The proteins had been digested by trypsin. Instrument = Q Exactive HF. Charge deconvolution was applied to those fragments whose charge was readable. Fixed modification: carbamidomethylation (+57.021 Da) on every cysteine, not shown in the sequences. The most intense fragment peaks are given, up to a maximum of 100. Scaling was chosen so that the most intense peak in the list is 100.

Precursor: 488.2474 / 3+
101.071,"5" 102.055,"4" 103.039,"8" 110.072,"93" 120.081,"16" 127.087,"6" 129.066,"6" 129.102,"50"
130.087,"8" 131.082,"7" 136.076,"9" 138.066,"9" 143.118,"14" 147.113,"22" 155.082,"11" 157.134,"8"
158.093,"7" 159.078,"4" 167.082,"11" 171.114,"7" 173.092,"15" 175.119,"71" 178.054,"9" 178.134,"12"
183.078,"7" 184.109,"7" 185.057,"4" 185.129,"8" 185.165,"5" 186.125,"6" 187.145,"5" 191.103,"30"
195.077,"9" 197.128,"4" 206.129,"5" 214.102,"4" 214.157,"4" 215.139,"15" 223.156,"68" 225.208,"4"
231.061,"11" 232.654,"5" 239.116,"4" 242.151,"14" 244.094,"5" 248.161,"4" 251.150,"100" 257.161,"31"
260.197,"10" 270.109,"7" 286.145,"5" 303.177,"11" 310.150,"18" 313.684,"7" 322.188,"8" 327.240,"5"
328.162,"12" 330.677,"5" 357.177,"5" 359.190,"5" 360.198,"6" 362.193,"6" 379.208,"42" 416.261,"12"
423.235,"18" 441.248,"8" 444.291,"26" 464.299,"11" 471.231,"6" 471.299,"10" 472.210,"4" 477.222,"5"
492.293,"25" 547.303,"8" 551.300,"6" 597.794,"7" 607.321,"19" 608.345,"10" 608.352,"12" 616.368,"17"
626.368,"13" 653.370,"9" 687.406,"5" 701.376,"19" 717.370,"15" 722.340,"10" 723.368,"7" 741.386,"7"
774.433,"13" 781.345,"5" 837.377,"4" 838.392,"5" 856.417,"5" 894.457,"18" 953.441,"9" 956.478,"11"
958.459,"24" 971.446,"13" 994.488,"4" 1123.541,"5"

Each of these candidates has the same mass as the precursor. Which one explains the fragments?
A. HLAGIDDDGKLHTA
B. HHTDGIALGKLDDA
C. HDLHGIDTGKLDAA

A
Matched b and y ions by option: 15 for A, 1 for B and 0 for C.

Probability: 99%
Identified fragments: 101.071 internal-AG-CO, 110.072 Imm-H, 129.066 internal-AG, 143.118 internal-GI-CO, 157.134 internal-LA-CO, 171.114 internal-GI, 173.092 y2-H2O, 185.129 internal-LA, 186.125 internal-GK, 191.103 y2, 223.156 a2, 231.061 internal-DD, 239.116 internal-HT, 242.151 internal-LAG, 251.150 b2, 310.150 y3-H2O, 313.684 y6 2+, 322.188 b3, 328.162 y3, 357.177 internal-AGID, 362.193 y7-H2O 2+, 379.208 b4, 423.235 y4-H2O, 441.248 y4, 464.299 a5, 477.222 y9-H2O 2+, 492.293 b5, 597.794 y12-H2O 2+, 607.321 b6, 608.352 y6-H2O, 626.368 y6, 722.340 b7, 741.386 y7, 837.377 b8, 856.417 y8, 953.441 y9-H2O, 971.446 y9, 1123.541 y11-H2O